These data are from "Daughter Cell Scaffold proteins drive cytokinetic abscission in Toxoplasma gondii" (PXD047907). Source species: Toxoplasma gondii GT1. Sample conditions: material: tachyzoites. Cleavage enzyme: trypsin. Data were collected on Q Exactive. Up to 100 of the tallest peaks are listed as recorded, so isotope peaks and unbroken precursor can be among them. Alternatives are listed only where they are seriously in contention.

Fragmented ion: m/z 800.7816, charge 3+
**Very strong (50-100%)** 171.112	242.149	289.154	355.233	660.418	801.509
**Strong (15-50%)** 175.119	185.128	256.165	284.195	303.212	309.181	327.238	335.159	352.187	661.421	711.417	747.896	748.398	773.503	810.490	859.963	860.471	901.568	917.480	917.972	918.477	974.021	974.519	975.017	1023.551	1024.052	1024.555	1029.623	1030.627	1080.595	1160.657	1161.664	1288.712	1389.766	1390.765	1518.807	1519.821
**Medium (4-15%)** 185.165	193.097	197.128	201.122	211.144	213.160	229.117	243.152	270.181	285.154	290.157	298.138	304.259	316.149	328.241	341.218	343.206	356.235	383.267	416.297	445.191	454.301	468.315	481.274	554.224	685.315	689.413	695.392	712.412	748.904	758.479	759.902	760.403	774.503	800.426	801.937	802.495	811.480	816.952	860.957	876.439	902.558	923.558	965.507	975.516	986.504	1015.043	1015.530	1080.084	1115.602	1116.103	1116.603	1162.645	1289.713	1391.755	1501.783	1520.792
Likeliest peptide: VAALVLDSIETQMQQLPFLKR
Match confidence: confident
Formula: C108H182N28O31S
Monoisotopic mass: 2399.3247 Da
From protein: AMP-binding enzyme domain-containing protein (TGGT1_310080, S7USA9)
Species: Toxoplasma gondii
Order taken from the database: V1-A2, S8-I9, P17-F18
Peaks accounted for:
660.42	y5
242.15	b3
171.11	b2
355.23	b4
974.02	y16²⁺
974.52	y16²⁺+i
1389.77	y11
1160.66	y9
327.24	a4
1518.81	y12
1029.62	y8
975.02	y16²⁺+2i
661.42	y5+i
1024.05	y17²⁺+i
1023.55	y17²⁺
175.12	y1
901.57	y7
773.50	y6
1519.82	y12+i
256.17	internal AAL
1390.77	y11+i
917.48	y15²⁺
1288.71	y10
859.96	y14²⁺
1024.56	y17²⁺+2i
1161.66	y9+i
284.20	internal ALV
1030.63	y8+i
860.47	y14²⁺+i
303.21	y2
185.13	internal AL
1289.71	y10+i
213.16	internal LV
695.39	y11²⁺
1115.60	y19²⁺
185.17	internal LV-CO
975.52	y16²⁺+3i
298.14	internal LDS-H2O
760.40	y12²⁺+i
316.15	internal LDS
454.30	b5
774.50	y6+i
759.90	y12²⁺
1116.10	y19²⁺+i
1080.08	y18²⁺
201.12	internal SI
1116.60	y19²⁺+2i
965.51	y16-NH3²⁺
229.12	internal LD
243.15	b3+i
356.24	b4+i
211.14	internal LP
1501.78	y12-NH3
445.19	internal DSIE
328.24	a4+i
1015.04	y17-NH3²⁺
416.30	y3